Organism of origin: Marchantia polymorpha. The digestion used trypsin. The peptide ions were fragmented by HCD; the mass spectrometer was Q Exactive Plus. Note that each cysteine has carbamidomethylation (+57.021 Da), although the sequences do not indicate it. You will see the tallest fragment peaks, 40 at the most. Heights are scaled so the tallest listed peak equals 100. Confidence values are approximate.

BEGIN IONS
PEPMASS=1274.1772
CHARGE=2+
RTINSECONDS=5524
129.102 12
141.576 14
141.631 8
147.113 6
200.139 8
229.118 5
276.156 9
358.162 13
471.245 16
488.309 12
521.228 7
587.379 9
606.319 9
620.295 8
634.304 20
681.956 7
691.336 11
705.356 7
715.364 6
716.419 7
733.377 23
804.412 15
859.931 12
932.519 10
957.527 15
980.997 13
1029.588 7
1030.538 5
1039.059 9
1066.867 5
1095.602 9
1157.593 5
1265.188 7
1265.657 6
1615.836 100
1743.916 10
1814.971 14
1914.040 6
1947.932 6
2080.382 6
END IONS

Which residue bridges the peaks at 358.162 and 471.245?
That is a gap of 113.083, so it matches leucine or isoleucine (L/I) (residue mass 113.084).

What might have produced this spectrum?
LDELYVAKPSTSVDEALEVLVEK
Confidence: 99%

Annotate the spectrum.
1615.836,y15
733.377,b6
634.304,b5
471.245,b4
804.412,b7
957.527,y18++
1814.971,y17
358.162,b3
980.997,b18++
859.931,b16++
488.309,y4
129.102,y1-H2O
1743.916,y16
932.519,b8
1095.602,y20++
587.379,y5
606.319,a5
276.156,y2
1039.059,y19++
200.139,internal-AK
716.419,y6
1265.188,prec-H2O++
1029.588,y9
521.228,internal-DELY
1265.657,prec-NH3++
1914.040,y18
715.364,b6-H2O
147.113,y1
1030.538,b19++
229.118,b2

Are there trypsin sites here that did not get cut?
Zero.